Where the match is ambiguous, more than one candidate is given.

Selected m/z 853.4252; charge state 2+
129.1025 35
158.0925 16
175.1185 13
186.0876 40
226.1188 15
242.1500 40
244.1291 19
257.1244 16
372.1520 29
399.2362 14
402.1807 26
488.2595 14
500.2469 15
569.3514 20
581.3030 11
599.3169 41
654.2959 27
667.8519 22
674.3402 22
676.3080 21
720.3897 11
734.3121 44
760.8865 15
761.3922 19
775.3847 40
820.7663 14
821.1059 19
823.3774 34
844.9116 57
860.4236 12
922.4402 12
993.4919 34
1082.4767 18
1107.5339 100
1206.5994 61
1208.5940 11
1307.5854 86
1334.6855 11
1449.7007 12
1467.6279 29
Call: NAADKVNFATWNQAR
Probability: 99%
Calculated monoisotopic mass: 1704.8332 Da | Error: +1.5 ppm | Cleavages seen: 11 of 14 | Protein: General transcription factor IIF subunit 1 (GTF2F1, P35269) | Protein's organism: Homo sapiens | Order not fixed by the main ion series: N1-A2, N12-A14
Fragment ions: y9 at 1107.5339 | y10 at 1206.5994 | parent-NH3²⁺ at 844.9116 | b6 at 599.3169 | y6 at 775.3847 | b2 at 186.0876 | y8 at 993.4919 | b4 at 372.1520 | TWN internal at 402.1807 | y11²⁺ at 667.8519 | y5 at 674.3402 | y13²⁺ isotope at 761.3922 | DK internal at 244.1291 | a2 at 158.0925 | b3 at 257.1244 | y13²⁺ at 760.8865 | b5 at 500.2469 | y4 at 488.2595 | y1 at 175.1185 | b8 at 860.4236 | b6-H2O at 581.3030 | y11 at 1334.6855

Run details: The sample was taken from Homo sapiens. Experimental condition: extract: whole proteome; method: triplex SILAC (light/medium/heavy), basic reversed-phase fractionation, Q Exactive; silac mix: light DMSO, medium lenalidomide 1 uM, heavy lenalidomide 10 uM; fraction: 07. MS/MS fragmentation: HCD.